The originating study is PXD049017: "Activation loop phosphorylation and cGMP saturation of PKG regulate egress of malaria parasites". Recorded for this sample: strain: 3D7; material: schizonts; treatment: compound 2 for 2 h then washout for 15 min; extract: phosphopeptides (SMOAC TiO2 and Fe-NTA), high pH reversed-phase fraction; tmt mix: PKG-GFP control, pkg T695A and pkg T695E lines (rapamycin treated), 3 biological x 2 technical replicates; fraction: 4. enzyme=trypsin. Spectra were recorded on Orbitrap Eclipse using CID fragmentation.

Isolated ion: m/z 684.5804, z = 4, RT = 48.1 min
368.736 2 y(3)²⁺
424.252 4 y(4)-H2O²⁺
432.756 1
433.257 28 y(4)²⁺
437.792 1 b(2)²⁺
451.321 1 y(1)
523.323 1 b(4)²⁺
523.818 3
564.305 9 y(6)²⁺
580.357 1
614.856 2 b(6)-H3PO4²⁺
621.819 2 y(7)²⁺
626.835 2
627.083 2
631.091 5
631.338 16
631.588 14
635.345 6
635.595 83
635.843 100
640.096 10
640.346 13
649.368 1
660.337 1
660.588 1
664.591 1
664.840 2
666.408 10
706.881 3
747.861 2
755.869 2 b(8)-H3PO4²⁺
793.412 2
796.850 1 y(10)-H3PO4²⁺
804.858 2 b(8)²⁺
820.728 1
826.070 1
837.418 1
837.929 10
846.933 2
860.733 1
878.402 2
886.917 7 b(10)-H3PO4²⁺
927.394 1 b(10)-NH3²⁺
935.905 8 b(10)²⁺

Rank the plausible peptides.
(+304.21)-HK(+304.21)GNNS(+79.97)S(+79.97)DFDEREK(+304.21) - near certain

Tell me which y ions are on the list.
y1, y3, y4, y6 and y7.